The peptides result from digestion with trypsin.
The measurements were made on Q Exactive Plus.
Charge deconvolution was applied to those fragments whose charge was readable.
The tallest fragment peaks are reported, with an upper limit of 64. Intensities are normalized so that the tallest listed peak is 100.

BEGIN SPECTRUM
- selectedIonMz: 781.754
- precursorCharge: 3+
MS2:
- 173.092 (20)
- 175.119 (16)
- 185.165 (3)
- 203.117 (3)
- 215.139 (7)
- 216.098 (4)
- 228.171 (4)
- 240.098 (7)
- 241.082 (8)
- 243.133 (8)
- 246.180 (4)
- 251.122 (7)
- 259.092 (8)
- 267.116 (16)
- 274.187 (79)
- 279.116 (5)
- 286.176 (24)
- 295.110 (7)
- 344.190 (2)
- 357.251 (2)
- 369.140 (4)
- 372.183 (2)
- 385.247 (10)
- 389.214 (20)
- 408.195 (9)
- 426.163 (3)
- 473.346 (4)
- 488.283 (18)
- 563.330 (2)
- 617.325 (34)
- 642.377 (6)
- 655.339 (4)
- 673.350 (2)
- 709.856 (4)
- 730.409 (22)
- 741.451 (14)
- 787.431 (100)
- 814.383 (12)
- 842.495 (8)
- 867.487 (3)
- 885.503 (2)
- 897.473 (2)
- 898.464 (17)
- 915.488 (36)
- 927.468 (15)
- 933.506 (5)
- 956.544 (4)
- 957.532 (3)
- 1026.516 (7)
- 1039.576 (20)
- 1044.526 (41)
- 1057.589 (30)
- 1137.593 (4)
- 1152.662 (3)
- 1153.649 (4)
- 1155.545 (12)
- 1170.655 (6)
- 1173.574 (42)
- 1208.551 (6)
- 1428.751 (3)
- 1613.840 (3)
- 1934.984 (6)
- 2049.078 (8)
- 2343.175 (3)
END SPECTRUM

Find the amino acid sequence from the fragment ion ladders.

The uncharged mass of the precursor at m/z 781.754 (3+) is 2342.240 Da.

y series, read from the C-terminus, beginning at water plus a proton (19.018):
y1 175.119: +156.101 = R
y2 274.187: +99.068 = V
y3 389.214: +115.027 = D
y4 488.283: +99.069 = V
y5 617.325: +129.042 = E
y6 730.409: +113.084 = L/I
y7 787.431: +57.022 = G
y8 915.488: +128.057 = Q
y9 1044.526: +129.038 = E
y10 1173.574: +129.048 = E
Gap from the last y ion to MH+: 1169.67 = a gap, left open

b ladder (N-terminus first), start = proton (1.007):
b2 173.092: +172.085 = perhaps A + T (order unknown)
b3 286.176: +113.084 = L/I
b4 385.247: +99.071 = V
b6 642.377: +257.130 = perhaps A + W, or E + K, or R + T (order unknown)
b7 741.451: +99.074 = V
b8 842.495: +101.044 = T
b9 956.544: +114.049 = N
b10 1057.589: +101.045 = T
b(n) 1428.751: +371.162 = a gap, left open
b(n) 1613.840: +185.089 = perhaps A + N, or G + Q (order unknown)

Given the precursor mass, the b ion at 1057.589 and the y ion at 1173.574 break bonds that are 113.09 apart: L/I

These steps get as far as <172.085>LV<257.130>VTNTLEEQGLEVDVR, leaving the gaps open. Leu and Ile weigh the same, so both are written L.

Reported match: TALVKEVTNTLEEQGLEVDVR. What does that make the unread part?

172.085 = TA (calculated 172.085)
257.130 = KE (calculated 257.138)
Peptide mass: 2342.233 Da (calculated).

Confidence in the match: 0.99
Peak assignments:
b2	173.092
y1	175.119
int. TL	215.139
int. TN	216.098
int. VK	228.171
int. EE-H2O	241.082
int. LE	243.133
int. EE	259.092
y2	274.187
b3	286.176
a4	357.251
b4	385.247
y3	389.214
y4	488.283
y5	617.325
b6	642.377
y6	730.409
b7	741.451
y7	787.431
b8	842.495
y8-H2O	897.473
y8-NH3	898.464
y8	915.488
b9	956.544
y9-H2O	1026.516
b10-H2O	1039.576
y9	1044.526
b10	1057.589
b11-H2O	1152.662
b11-NH3	1153.649
y10	1173.574
b13	1428.751
b15	1613.840